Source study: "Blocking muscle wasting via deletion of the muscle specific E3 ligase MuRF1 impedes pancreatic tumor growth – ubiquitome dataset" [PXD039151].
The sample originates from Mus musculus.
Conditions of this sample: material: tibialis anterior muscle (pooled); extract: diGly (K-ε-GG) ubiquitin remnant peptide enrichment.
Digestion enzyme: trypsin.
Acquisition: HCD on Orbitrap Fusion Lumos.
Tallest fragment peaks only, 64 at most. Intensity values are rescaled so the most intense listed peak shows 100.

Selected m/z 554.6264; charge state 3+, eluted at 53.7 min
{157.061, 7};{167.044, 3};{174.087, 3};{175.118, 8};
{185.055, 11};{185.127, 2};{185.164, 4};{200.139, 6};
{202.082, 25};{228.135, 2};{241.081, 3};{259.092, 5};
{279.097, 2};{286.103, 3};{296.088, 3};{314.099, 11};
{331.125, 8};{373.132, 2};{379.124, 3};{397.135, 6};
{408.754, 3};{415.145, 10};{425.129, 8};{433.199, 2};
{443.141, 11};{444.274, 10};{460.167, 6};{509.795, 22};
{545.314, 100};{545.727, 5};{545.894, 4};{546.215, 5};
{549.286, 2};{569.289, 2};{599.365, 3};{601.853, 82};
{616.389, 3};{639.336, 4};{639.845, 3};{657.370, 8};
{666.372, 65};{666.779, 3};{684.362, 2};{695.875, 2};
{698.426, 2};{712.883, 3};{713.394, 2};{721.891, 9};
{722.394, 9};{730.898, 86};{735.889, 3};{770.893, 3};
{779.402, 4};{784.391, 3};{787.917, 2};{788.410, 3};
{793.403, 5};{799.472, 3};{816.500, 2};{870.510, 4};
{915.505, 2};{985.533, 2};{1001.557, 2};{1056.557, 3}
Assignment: SNEEIAMATVTALRR
P(correct): 99%
PTMs: none; Calculated mass: 1660.8567 Da; Mass error: +0.4 ppm; Share of listed intensity explained: 81%; Bond coverage: 10 of 14; Observed mass: 1660.857 Da; Specificity: one end was not made by the enzyme
Fragment annotation:
{157.061, 7} unassigned;{167.044, 3} unassigned;{174.087, 3} a2;{175.118, 8} y1;
{185.055, 11} b2-NH3;{185.127, 2} internal-IA;{185.164, 4} unassigned;{200.139, 6} unassigned;
{202.082, 25} b2;{228.135, 2} unassigned;{241.081, 3} internal-EE-H2O;{259.092, 5} internal-EE;
{279.097, 2} unassigned;{286.103, 3} unassigned;{296.088, 3} unassigned;{314.099, 11} b3-NH3;
{331.125, 8} b3;{373.132, 2} internal-NEE;{379.124, 3} unassigned;{397.135, 6} unassigned;
{408.754, 3} y7(2+);{415.145, 10} unassigned;{425.129, 8} unassigned;{433.199, 2} unassigned;
{443.141, 11} b4-NH3;{444.274, 10} y8(2+);{460.167, 6} b4;{509.795, 22} y9(2+);
{545.314, 100} y10(2+);{545.727, 5} unassigned;{545.894, 4} unassigned;{546.215, 5} unassigned;
{549.286, 2} unassigned;{569.289, 2} unassigned;{599.365, 3} y5-NH3;{601.853, 82} y11(2+);
{616.389, 3} y5;{639.336, 4} unassigned;{639.845, 3} unassigned;{657.370, 8} y12-H2O(2+);
{666.372, 65} y12(2+);{666.779, 3} unassigned;{684.362, 2} unassigned;{695.875, 2} unassigned;
{698.426, 2} y6-NH3;{712.883, 3} unassigned;{713.394, 2} unassigned;{721.891, 9} y13-H2O(2+);
{722.394, 9} y13-H2O(2+)+i;{730.898, 86} y13(2+);{735.889, 3} unassigned;{770.893, 3} unassigned;
{779.402, 4} y14-NH3(2+);{784.391, 3} unassigned;{787.917, 2} y14(2+);{788.410, 3} unassigned;
{793.403, 5} unassigned;{799.472, 3} y7-NH3;{816.500, 2} y7;{870.510, 4} y8-NH3;
{915.505, 2} unassigned;{985.533, 2} unassigned;{1001.557, 2} y9-NH3;{1056.557, 3} unassigned